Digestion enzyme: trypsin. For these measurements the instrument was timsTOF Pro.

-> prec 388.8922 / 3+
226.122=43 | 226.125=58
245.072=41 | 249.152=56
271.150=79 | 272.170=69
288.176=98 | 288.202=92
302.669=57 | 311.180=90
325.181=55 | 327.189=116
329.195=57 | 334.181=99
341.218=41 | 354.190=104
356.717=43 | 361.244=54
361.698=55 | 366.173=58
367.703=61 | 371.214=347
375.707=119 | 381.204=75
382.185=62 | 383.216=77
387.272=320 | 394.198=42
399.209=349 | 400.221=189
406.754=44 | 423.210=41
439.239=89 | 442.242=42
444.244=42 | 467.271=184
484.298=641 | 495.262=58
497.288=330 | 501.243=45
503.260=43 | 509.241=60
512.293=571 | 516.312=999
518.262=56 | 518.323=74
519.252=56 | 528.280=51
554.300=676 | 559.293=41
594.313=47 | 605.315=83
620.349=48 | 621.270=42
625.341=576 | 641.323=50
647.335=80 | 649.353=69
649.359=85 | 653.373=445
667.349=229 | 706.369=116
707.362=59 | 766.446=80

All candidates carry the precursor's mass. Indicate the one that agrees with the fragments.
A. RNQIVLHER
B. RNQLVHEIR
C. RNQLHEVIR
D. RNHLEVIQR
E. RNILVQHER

Answer: C

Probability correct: 99%
Peak identities:
- 271.150: b2
- 288.202: y2
- 325.181: b5^2
- 327.189: y5^2
- 371.214: a3
- 381.204: b3-H2O
- 382.185: b3-NH3
- 383.216: precursor-NH3^3
- 387.272: y3
- 399.209: b3
- 439.239: b7^2
- 484.298: a4
- 495.262: b4-NH3
- 512.293: b4
- 516.312: y4
- 649.353: b5
- 653.373: y5
- 766.446: y6